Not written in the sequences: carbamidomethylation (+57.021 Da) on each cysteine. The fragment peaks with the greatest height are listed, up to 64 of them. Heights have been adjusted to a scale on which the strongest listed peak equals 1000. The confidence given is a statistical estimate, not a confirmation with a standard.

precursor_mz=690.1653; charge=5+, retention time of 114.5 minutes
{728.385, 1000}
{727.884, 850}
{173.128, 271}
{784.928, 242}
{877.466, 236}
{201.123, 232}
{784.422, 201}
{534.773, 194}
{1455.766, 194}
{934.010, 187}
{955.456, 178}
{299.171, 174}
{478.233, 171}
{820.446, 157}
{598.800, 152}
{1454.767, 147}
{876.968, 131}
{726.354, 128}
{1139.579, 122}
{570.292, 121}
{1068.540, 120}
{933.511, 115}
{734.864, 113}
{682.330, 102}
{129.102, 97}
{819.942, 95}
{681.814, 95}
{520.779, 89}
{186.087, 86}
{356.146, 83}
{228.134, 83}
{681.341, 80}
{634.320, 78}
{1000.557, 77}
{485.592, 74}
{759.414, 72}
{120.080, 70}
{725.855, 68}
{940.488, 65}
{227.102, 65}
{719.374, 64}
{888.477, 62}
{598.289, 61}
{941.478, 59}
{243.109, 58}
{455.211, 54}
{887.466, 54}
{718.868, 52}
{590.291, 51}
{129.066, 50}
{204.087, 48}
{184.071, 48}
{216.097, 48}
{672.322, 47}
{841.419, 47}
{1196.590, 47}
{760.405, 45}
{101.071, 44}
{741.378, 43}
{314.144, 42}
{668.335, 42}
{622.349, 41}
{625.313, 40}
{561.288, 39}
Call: TNDRPSIGNLAGANSLLNALPEEVIQHTFNLK 0.99
Monoisotopic mass: 3445.7954 Da
Precursor error: -1.5 ppm
Share of listed intensity explained: 92%
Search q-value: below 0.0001
Neutral mass: 3445.790 Da
Residues whose order the peaks leave open: T1-N2, D3-I7, N14-S15, P21-V24, T28-K32
Ion assignments: Imm-Q 101.071; Imm-F 120.080; int AG 129.066; y1-H2O 129.102; int SI-CO 173.128; int AN 186.087; int SI 201.123; b2 216.097; int PE 227.102; int NL 228.134; int GAN 243.109; int NLA 299.171; int AGAN 314.144; int PEE 356.146; int PEEV 455.211; b9²⁺ 478.233; y12³⁺ 485.592; b10²⁺ 534.773; b11-H2O²⁺ 561.288; b11²⁺ 570.292; b12-NH3²⁺ 590.291; b12²⁺ 598.800; y5 622.349; b13-H2O²⁺ 625.313; b13²⁺ 634.320; b14-H2O²⁺ 682.330; y12-H2O²⁺ 718.868; y12-NH3²⁺ 719.374; b15-H2O²⁺ 725.855; b15-NH3²⁺ 726.354; y12²⁺ 727.884; y12²⁺+i 728.385; b15²⁺ 734.864; y6 759.414; y13²⁺ 784.422; y13²⁺+i 784.928; y14²⁺ 819.942; y14²⁺+i 820.446; b8 841.419; y15²⁺ 876.968; y15²⁺+i 877.466; y7 887.466; y25³⁺ 888.477; y16²⁺ 933.511; y16²⁺+i 934.010; b19²⁺ 940.488; b9 955.456; y8 1000.557; b10 1068.540; b11 1139.579; b12 1196.590; y12 1454.767; y12+i 1455.766

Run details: Experimental condition: material: tempeh; extract: SDS lysate, S-Trap tryptic peptides. Proteins were cut into peptides with trypsin. Instrument = Orbitrap Exploris 480; fragmentation = HCD.